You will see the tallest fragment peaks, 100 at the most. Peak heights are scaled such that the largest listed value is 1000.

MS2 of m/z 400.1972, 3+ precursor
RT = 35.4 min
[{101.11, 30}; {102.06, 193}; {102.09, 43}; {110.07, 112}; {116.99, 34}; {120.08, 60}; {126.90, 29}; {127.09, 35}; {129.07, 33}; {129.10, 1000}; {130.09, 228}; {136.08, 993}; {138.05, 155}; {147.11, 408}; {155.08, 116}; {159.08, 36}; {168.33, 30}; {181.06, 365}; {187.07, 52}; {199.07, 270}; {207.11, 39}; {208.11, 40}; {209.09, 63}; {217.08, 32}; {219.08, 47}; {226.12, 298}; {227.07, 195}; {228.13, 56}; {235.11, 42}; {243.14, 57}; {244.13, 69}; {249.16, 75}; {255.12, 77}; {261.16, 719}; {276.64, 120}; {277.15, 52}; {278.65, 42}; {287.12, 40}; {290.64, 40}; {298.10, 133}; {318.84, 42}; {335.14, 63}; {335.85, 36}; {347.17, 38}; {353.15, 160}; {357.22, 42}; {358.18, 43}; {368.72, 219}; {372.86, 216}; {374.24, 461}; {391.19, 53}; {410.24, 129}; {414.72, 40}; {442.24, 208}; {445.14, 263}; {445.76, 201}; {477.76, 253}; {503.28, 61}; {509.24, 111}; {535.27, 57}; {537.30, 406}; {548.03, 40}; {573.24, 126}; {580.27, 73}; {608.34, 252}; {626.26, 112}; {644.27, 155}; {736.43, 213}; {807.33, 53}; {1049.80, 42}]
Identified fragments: 129.10 = y1-H2O, 136.08 = imm. Y, 261.16 = y2, 374.24 = y3, 147.11 = y1, 537.30 = y4, 445.14 = b4-H2O, 477.76 = y8^2, 608.34 = y5, 130.09 = y1-NH3, 368.72 = y6^2, 736.43 = y6, 442.24 = y7^2, 445.76 = y8-CH4SO^2, 227.07 = b2-H2O, 102.06 = a1, 644.27 = b6-H2O, 298.10 = b3-H2O, 410.24 = y7-CH4SO^2, 573.24 = b5-H2O, 249.16 = int(YI-CO), 244.13 = y2-NH3, 503.28 = y9-CH4SO^2, 535.27 = y9^2, 243.14 = y2-H2O, 228.13 = int(IN), 391.19 = int(YIN), 807.33 = b7-H2O, 187.07 = int(DA), 277.15 = int(YI), 219.08 = int(AM(+15.99)), 235.11 = int(AY), 357.22 = y3-NH3, 318.84 = y8^3, 287.12 = b5-H2O^2, 207.11 = int(AY-CO), 347.17 = int(AM(+15.99)K), 159.08 = int(DA-CO), 217.08 = a2, 101.11 = imm. K
ID: EDAM(+15.99)KAYINK [near certain]
Mods: oxidation on M4
Chemical formula: C51H83N13O18S
Mass error: -0.2 ppm
Bonds covered: 9 of 9
Protein: Acyl-CoA-binding protein (DBI, P07108)
Protein's organism: Homo sapiens

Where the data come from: The sample originates from Homo sapiens. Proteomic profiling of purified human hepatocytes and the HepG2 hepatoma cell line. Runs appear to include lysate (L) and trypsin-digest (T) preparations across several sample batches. Sample conditions: method: Q Exactive, LC-MS/MS. The proteins had been digested by trypsin. The fragmentation method was HCD.